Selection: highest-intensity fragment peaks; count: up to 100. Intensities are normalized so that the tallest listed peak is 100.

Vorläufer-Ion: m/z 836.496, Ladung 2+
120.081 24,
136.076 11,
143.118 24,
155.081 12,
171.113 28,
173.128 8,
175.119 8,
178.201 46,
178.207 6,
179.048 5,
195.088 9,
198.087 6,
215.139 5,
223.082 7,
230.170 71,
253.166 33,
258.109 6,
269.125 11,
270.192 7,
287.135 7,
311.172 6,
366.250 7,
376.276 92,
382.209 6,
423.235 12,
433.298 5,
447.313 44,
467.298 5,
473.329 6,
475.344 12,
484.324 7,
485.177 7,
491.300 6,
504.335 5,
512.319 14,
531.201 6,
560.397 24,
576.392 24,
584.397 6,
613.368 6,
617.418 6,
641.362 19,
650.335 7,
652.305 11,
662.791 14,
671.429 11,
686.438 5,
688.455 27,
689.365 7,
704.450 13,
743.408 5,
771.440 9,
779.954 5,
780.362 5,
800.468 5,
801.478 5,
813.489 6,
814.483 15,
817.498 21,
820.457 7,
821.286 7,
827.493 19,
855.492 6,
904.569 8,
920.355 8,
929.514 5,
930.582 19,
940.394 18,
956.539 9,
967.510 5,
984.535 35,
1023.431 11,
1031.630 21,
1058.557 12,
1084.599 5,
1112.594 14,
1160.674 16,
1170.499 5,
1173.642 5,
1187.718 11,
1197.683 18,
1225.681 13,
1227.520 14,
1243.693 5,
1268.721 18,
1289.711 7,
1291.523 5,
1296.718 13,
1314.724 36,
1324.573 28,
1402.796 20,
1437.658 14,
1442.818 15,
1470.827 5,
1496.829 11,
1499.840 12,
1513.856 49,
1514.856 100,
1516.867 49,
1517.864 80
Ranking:
1. IRLEETLEQLAK(tmt) [near certain]
Formula: C71[13C]4H131N18[15N]O23
Matched intensity: 40%
Backbone bonds with an ion: 11 of 11
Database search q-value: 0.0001
Protein: Oxysterol-binding protein 1 (Osbp, Q3B7Z2)
Observed mass: 1670.977 Da
Residues the ladder does not order: none
Annotated peaks:
| m/z | ion |
|---|---|
| 376.276 | y1 |
| 447.313 | y2 |
| 560.397 | y3 |
| 688.455 | y4 |
| 817.498 | y5 |
| 930.582 | y6 |
| 1031.630 | y7 |
| 1160.674 | y8 |
| 1289.711 | y9 |
| 1402.796 | y10 |
| 779.954 | y11 2+ |
| 270.192 | b2 |
| 512.319 | b4 |
| 641.362 | b5 |
| 855.492 | b7 |
| 984.535 | b8 |
| 1112.594 | b9 |
| 1225.681 | b10 |
| 1296.718 | b11 |
| 671.429 | y4-NH3 |
| 800.468 | y5-NH3 |
| 771.440 | y11-NH3 2+ |
| 253.166 | b2-NH3 |
| 366.250 | b3-NH3 |
| 967.510 | b8-NH3 |
| 484.324 | a4 |
| 613.368 | a5 |
| 956.539 | a8 |
| 1084.599 | a9 |
| 1197.683 | a10 |
| 1268.721 | a11 |
| 827.493 | precursor-H2O 2+ |
| 230.170 | tag ion |

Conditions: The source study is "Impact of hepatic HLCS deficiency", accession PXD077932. organism=Mus musculus. Liver lysed in 8 M urea/TEAB, digested with LysC and trypsin, TMT 10-plex labelled, basic pH reverse-phase fractionation into 24 fractions, each run 2 h on Easy nLC 1200 with Orbitrap Fusion Lumos, HCD MS2. Conditions of this sample: run type: fraction series; material: liver; genotype: Hlcs floxed; time: 24 h fasted; tmt mix: eGFP-injected control and iCre-injected Hlcs liver knockout; fraction: 1. Proteolysis was carried out with trypsin. Spectra were recorded on Orbitrap Fusion Lumos using HCD fragmentation.